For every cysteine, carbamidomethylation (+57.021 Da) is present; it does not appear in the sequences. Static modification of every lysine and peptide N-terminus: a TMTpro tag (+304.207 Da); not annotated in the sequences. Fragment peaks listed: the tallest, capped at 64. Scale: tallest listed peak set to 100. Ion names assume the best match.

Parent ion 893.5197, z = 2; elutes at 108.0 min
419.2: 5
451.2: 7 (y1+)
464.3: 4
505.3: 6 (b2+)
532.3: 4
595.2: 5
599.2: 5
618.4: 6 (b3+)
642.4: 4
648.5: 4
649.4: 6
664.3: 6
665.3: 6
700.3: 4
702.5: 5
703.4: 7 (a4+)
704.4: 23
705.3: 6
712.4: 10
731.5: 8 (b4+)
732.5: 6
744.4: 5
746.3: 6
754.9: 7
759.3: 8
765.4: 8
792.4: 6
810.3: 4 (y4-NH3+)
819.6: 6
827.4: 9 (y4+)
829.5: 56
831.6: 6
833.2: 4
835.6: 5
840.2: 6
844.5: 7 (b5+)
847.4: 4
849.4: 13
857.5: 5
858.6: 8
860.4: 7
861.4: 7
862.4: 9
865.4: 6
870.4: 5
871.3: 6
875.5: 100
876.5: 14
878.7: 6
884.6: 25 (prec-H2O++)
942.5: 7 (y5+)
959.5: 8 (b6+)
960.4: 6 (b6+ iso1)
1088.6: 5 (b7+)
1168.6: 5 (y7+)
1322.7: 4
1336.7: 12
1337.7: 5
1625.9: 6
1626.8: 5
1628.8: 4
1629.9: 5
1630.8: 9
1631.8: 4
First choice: SLILLDECSK (prob. 90%)
PTMs: only the fixed ones | Monoisotopic mass: 1785.0203 Da | Precursor mass error: +2.5 ppm | Cleavages seen: 7 of 9 | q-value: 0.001 | Taxon: Homo sapiens | Neutral mass: 1785.025 Da | Order not shown by the fragments: S1-L2, C8-S9

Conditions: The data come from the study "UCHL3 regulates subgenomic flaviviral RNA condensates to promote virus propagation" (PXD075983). The sample was sourced from Homo sapiens. Experimental condition: strain: HEK293; material: streptavidin pulldown of cell lysate; extract: biotinylated proteins (BASU proximity labelling, streptavidin enrichment); mixed conditions: ZIKV sfRNA-BoxB or control RNA motif, Zika virus or mock infection. Protease used: trypsin. Instrument and fragmentation method: Q Exactive HF, CID. MS2 resolution: low (0.5 m/z tolerance).